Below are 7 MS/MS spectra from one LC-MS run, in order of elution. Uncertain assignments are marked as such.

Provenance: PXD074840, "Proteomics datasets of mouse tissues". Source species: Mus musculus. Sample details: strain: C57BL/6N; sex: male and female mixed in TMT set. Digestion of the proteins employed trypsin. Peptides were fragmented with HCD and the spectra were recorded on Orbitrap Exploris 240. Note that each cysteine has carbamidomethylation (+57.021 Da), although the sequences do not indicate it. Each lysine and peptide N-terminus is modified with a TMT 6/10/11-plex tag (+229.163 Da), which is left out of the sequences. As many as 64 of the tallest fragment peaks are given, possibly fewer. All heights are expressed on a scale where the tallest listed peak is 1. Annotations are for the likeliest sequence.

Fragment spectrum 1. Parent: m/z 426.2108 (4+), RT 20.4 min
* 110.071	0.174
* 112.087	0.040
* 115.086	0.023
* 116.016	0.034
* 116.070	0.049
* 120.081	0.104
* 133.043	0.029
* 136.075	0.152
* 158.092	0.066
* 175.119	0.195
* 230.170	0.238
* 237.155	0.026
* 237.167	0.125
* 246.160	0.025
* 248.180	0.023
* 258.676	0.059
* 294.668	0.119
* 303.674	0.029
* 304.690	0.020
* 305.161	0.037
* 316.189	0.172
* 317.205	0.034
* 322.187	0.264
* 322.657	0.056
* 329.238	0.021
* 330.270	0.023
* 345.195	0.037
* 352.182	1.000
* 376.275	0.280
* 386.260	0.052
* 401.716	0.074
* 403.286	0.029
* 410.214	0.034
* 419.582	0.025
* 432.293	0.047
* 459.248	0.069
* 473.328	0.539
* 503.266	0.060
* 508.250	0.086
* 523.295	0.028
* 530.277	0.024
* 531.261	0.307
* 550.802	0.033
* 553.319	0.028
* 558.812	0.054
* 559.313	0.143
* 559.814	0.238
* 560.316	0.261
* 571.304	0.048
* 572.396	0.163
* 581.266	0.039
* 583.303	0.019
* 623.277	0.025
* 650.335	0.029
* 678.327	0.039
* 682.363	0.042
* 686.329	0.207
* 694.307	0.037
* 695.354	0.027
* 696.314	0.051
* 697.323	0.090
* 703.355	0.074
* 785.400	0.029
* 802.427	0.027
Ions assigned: y1 +R (175.119), y4 +HLQ (553.319), y5 +E (682.363), y6(2+) +H (410.214), b1 +V (329.238), b2 +G (386.260), y1-17 (158.092), H immonium (110.071), R-17 immonium (112.087), C(cam) immonium (133.043), Y immonium (136.075), whole tag (230.170)
Call: VGCSSYHEHLQR
Certainty: fairly confident, 90%

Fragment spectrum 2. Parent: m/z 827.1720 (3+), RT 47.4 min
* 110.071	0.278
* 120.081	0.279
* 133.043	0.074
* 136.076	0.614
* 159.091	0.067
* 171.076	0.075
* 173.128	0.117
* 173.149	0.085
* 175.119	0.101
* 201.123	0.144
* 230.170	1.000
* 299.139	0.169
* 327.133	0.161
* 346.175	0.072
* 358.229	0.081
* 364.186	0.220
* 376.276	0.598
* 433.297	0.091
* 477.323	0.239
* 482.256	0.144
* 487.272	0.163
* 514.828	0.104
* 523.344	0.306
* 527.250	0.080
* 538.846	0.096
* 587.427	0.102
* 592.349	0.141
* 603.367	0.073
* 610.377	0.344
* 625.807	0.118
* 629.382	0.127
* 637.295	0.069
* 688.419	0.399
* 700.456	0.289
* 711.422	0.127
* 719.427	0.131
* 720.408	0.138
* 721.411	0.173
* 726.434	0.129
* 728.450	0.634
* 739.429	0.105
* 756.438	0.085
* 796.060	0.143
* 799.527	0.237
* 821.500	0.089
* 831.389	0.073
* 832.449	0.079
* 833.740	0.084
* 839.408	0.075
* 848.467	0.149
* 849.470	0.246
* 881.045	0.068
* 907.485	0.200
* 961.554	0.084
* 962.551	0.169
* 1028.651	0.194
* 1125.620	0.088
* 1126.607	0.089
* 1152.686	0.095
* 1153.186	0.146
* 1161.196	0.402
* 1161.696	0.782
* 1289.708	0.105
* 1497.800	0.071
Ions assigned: y1 +K (376.276), y2 +G (433.297), y5 +GTQ (719.427), y6(2+) +K (538.846), y7(2+) +E (603.367), y9(2+) +FV (726.434), b1 +K (587.427), b5 (1028.651), b5(2+) (514.828), b9(2+) (881.045), y11-17(2+) (832.449), b7-17(2+) (629.382), precursor-17(3+) (821.500), F immonium (120.081), whole tag (230.170)
Call: KVINDFVEKGTQGK
Certainty: confident, 99%

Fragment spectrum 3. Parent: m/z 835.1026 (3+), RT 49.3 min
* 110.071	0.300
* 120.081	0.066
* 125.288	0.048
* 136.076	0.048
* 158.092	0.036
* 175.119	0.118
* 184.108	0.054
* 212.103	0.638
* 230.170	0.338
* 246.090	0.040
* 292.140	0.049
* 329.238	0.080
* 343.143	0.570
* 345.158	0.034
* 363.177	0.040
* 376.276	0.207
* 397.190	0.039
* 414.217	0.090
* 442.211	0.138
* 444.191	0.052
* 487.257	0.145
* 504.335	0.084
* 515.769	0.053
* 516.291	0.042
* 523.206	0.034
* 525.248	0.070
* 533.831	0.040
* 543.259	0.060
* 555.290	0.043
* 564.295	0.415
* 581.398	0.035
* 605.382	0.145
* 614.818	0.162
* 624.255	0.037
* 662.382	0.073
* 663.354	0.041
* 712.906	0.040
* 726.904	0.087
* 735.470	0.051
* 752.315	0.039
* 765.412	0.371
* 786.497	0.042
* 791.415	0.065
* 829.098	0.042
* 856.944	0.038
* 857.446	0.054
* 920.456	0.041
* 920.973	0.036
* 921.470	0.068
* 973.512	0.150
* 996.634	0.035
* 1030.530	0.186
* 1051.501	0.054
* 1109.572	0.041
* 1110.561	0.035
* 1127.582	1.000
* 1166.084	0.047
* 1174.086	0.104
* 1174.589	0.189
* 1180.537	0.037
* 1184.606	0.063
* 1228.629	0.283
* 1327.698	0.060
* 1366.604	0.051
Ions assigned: y1 +R (175.119), y5 (516.291), y6 +F (663.354), y7 +Q (791.415), y8 +E (920.456), y9 +M (1051.501), y10 +E (1180.537), y12 +GE (1366.604), b1 +V (329.238), b8(2+) (533.831), b11(2+) +AGE (662.382), b12(2+) +E (726.904), b14(2+) +ME (856.944), b15(2+) +Q (920.973), y1-17 (158.092), b3-17 (581.398), b5-17 (735.470), precursor-18(3+) (829.098), F immonium (120.081), whole tag (230.170), b14(2+) isotope (857.446), b15(2+) isotope (921.470)
Call: VIRPGVSQAGEEMEQFGQGVR
Certainty: fairly confident, 90%

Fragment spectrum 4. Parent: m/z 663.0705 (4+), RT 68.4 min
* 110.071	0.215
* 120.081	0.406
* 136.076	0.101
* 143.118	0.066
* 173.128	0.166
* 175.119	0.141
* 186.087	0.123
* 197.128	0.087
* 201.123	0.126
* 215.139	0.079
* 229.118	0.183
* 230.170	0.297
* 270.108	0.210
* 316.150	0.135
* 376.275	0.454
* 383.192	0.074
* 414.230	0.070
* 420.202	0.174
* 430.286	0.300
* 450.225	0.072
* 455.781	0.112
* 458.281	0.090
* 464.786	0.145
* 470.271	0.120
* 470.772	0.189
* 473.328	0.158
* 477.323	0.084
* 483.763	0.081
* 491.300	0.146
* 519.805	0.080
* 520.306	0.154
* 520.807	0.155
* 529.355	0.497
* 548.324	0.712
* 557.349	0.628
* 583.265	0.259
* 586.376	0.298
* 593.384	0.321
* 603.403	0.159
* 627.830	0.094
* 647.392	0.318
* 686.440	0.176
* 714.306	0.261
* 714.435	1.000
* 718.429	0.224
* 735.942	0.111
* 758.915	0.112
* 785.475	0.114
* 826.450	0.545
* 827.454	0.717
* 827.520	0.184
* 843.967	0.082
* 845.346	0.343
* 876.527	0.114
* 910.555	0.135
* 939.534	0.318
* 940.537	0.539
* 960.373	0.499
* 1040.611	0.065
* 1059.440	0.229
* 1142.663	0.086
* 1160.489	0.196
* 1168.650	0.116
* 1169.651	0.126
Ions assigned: y1 +R (175.119), b5(2+) (450.225), b8(2+) +LLE (627.830), H immonium (110.071), F immonium (120.081), Y immonium (136.076), whole tag (230.170)
Call: LQMCHLLEYFCDQELQHR
Certainty: tentative, 60%
Other possibilities: something unlisted - tentative, 40%
Apparently also in the isolation window: TVVGQITVDMMYGGMR (3+, m/z 663.01): y4 (420.202), b2 (430.286), b3 (529.355), y5 (583.265), b4 (586.376), y6 (714.306), b5 (714.435), b6 (827.520), y7 (845.346), y8 (960.373), y9 (1059.440), b9 (1142.663), y10 (1160.489)

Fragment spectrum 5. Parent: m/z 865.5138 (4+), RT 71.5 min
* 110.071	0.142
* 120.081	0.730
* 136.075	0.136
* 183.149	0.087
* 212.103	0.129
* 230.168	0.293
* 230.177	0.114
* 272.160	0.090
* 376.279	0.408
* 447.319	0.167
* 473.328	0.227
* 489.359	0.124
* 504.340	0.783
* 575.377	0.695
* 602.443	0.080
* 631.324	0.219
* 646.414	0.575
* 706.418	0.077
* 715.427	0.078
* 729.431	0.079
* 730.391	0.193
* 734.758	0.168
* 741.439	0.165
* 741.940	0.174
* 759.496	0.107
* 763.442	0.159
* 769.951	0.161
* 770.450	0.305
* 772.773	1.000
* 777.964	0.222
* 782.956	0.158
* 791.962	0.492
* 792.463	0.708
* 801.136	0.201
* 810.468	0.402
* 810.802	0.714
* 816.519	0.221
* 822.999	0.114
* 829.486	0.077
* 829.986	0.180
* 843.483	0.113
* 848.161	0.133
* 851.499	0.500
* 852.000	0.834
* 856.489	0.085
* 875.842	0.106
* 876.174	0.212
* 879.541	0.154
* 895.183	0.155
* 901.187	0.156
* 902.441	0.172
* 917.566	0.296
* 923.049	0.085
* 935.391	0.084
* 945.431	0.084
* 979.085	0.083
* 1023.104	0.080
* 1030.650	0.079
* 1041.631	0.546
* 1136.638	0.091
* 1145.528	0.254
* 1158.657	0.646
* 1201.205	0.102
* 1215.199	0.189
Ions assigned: y1 +K (376.279), y2 +A (447.319), y3 +G (504.340), y4 +A (575.377), y5 +A (646.414), y6 +L (759.496), y7 +G (816.519), y8 +T (917.566), y9 +I (1030.650), b8(2+) (715.427), b13(2+) (979.085), b16(3+) +STG (734.758), b17(2+) +N (1158.657), b17(3+) (772.773), b18(2+) +I (1215.199), b18(3+) (810.468), b19(3+) +I (848.161), b8-18(2+) (706.418), internal ITG (272.160), F immonium (120.081), b18(3+) isotope (810.802)
Call: ILESDRKEPLFGISTGNIITGLAAGAK
Certainty: confident, 99%

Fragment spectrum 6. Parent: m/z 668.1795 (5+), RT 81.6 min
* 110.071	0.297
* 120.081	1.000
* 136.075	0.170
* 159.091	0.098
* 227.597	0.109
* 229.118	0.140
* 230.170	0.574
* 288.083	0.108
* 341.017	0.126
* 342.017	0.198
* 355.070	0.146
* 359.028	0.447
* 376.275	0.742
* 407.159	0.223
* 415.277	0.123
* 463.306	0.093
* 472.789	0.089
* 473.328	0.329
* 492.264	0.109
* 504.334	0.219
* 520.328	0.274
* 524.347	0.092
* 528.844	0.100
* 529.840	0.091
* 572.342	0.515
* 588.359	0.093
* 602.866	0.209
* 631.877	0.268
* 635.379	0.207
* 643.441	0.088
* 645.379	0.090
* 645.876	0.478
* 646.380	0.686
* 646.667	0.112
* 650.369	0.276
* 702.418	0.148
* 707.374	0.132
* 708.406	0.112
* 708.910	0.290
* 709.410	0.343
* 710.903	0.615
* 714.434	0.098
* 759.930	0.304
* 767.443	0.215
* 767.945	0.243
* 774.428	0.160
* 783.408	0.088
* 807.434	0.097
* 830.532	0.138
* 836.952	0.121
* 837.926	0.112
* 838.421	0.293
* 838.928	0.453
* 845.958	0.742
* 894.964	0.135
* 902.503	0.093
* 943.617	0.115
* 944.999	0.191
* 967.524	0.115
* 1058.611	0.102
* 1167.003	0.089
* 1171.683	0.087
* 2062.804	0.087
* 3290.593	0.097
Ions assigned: y1 +K (376.275), y2 +P (473.328), y5(2+) +ISR (415.277), y6(2+) +D (472.789), y8(2+) +FL (602.866), y9(2+) +S (646.380), y10(2+) +E (710.903), y11(2+) +I (767.443), y15(2+) (967.524), b7(2+) (572.342), b8(2+) +F (645.876), b9(2+) +I (702.418), b10(2+) +D (759.930), b12(2+) +GD (845.958), b13(2+) +L (902.503), y7-18(2+) (520.328), b12-18(2+) (836.952), internal ID (229.118), internal DGD (288.083), F immonium (120.081), whole tag (230.170), y11(2+) isotope (767.945)
Call: KTEPATGFIDGDLIESFLDISRPK
Certainty: confident, 99%

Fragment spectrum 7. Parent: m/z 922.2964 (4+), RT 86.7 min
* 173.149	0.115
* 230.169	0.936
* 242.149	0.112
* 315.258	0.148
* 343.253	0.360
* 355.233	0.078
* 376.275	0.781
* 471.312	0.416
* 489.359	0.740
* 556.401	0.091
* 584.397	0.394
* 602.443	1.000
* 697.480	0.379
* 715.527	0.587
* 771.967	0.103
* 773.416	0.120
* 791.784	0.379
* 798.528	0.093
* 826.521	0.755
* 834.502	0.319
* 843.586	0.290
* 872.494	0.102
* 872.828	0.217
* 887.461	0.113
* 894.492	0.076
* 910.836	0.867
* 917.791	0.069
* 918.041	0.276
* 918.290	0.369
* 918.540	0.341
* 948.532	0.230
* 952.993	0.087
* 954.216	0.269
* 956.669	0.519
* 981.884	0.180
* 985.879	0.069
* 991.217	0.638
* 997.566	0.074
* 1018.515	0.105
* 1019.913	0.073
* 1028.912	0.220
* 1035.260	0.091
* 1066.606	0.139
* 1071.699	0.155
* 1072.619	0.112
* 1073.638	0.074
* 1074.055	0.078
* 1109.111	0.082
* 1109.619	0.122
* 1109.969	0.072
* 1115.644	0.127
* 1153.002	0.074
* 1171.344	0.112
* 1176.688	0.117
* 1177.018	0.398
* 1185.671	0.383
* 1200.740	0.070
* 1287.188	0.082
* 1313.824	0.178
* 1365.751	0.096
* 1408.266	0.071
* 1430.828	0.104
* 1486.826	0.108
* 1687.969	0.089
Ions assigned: y1 +K (376.275), y2 +I (489.359), y3 +L (602.443), y4 +I (715.527), y5 +Q (843.586), y6 +L (956.669), y7 +D (1071.699), y8 +E (1200.740), y9 +L (1313.824), y14(2+) (1072.619), y15(3+) +K (834.502), y18(2+) +PFD (1430.828), y18(3+) (954.216), b1 +L (343.253), b2 +Q (471.312), b3 +L (584.397), b4 +L (697.480), b5 +E (826.521), b8 +PFD (1185.671), b9(2+) +K (771.967), b14(3+) (791.784), b16(3+) +LE (872.494), b17(2+) +D (1365.751), b17(3+) (910.836), b18(3+) +L (948.532), b19(3+) +Q (991.217), b20(3+) +I (1028.912), b21(3+) +L (1066.606), y19-17(2+) (1486.826), a1 (315.258), a3 (556.401), a5 (798.528), precursor-18(4+) (917.791), precursor-17(4+) (918.041), internal QL (242.149), internal QLL (355.233), internal PFDKWD (1018.515), whole tag (230.169), b16(3+) isotope (872.828), precursor-17(4+) isotope (918.290), precursor-17(4+) 2nd isotope (918.540)
Call: LQLLEPFDKWDGKDLEDLQILIK
Certainty: confident, 99%